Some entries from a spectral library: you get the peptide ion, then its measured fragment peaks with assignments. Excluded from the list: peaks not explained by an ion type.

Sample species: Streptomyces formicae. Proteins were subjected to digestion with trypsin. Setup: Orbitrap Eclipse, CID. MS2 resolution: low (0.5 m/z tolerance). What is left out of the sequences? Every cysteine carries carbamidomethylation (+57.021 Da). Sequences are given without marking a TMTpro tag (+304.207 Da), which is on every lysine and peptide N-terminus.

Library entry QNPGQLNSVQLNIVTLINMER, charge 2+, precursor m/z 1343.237
1856.98   2246 "y16"
1810.01   4092 "b14"
1743.94   3936 "y15"
1710.85   4175 "b13"
1629.91   3802 "y14"
1598.75   3678 "b12 M+1"
1597.77   3244 "b12"
1543.85   3445 "y13 M+1"
1542.87   3034 "y13"
1483.78   3365 "b11"
1443.79   8356 "y12"
1370.68   3386 "b10"
1315.79   4465 "y11"
1243.60   5479 "b9 M+1"
1242.60   6694 "b9"
1224.62   3962 "b9-H2O"
1202.62   7309 "y10"
1143.63   2194 "b8"
1089.54   2776 "y9 M+1"
1088.59   3767 "y9"
1057.60   2917 "b7 M+1"
1056.55   4867 "b7"
975.50   7794 "y8"
943.46   3516 "b6 M+1"
942.52   5446 "b6"
877.43   6464 "y7 M+1"
876.44   8941 "y7"
829.43   7191 "b5"
775.36   2912 "y6"
662.32   3350 "y5"
549.21   3202 "y4"
547.29   10000 "b2"
433.25   2799 "b1"
Confidence: very high, 99%